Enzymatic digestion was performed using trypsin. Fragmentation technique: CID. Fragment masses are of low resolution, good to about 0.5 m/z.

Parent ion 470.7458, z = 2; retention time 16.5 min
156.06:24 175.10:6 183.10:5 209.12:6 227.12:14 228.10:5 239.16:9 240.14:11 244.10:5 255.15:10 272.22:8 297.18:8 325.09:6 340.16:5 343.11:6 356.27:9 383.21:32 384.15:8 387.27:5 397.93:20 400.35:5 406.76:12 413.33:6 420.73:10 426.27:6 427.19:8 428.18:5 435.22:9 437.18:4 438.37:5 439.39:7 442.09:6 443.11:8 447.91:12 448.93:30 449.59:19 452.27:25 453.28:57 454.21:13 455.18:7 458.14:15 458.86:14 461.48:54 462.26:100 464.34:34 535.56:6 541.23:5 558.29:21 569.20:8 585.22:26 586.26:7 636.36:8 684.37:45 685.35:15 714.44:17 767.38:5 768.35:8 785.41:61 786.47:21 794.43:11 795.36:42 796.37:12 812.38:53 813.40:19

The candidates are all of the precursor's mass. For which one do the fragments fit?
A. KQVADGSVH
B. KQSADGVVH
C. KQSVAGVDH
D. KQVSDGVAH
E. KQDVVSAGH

Answer: D

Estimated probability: 99%
Peak assignments:
156.06  y1
209.12  y2-H2O
227.12  y2
239.16  b2-H2O
240.14  b2-NH3
356.27  b3
383.21  y4
384.15  y4 iso1
406.76  y8^2
426.27  b4-NH3
461.48  precursor-H2O^2
541.23  b5-NH3
558.29  b5
585.22  y6
586.26  y6 iso1
684.37  y7
685.35  y7 iso1
714.44  b7
767.38  b8-H2O
768.35  b8-NH3
785.41  b8
786.47  b8 iso1
794.43  y8-H2O
795.36  y8-NH3
796.37  y8-NH3 iso1
812.38  y8
813.40  y8 iso1